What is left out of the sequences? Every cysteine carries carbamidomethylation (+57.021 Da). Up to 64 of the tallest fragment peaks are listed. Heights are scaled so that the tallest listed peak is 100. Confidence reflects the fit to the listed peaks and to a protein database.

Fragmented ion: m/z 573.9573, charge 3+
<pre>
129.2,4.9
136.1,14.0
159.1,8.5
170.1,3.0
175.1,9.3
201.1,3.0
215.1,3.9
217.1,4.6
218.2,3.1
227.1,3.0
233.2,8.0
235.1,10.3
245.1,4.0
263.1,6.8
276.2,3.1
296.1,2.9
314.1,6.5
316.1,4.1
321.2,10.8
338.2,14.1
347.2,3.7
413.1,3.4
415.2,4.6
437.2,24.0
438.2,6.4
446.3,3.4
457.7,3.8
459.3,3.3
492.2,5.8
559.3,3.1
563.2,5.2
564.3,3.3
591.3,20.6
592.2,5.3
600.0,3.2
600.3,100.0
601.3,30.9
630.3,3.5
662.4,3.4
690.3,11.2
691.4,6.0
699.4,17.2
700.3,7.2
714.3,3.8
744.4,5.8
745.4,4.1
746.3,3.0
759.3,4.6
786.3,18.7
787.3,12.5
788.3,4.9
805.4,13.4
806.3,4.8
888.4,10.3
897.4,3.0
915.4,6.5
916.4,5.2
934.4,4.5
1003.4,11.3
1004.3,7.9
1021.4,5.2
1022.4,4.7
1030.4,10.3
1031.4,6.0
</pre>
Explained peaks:
* 175.1 = y1
* 338.2 = y2
* 437.2 = y3
* 600.3 = y4
* 699.4 = y5
* 786.3 = y6
* 915.4 = y7
* 1030.4 = y8
* 276.2 = b2
* 492.2 = b4
* 591.3 = b5
* 296.1 = b5^2+
* 690.3 = b6
* 805.4 = b7
* 934.4 = b8
* 1021.4 = b9
* 321.2 = y2-NH3
* 897.4 = y7-H2O
* 1003.4 = b9-H2O
* 662.4 = a6
* 136.1 = imm(Y)
* 438.2 = y3 isotope
* 592.2 = b5 isotope
* 601.3 = y4 isotope
* 691.4 = b6 isotope
* 700.3 = y5 isotope
* 806.3 = b7 isotope
* 1004.3 = b9-H2O isotope
* 1031.4 = y8 isotope
Proposed peptide: KFSEVVDESVYVYR (very high, 99%)
Molecular formula: C79H118N18O25
Precursor error: -0.9 ppm
Explained intensity: 69%
Bonds covered: 11 of 13
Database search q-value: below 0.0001
Protein match: Phycobilisome linker polypeptide (Tery_2486, Q111Y0)
Location: 198-211
Protein's organism: Trichodesmium erythraeum
Observed mass: 1718.850 Da
Order taken from the database: K1-F2, S3-E4

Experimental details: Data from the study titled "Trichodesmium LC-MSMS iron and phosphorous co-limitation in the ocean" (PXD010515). The biological source of the sample is Trichodesmium erythraeum IMS101. The enzyme used for digestion was trypsin. Acquisition instrument: Orbitrap Fusion. MS2 resolution: low (0.5 m/z tolerance).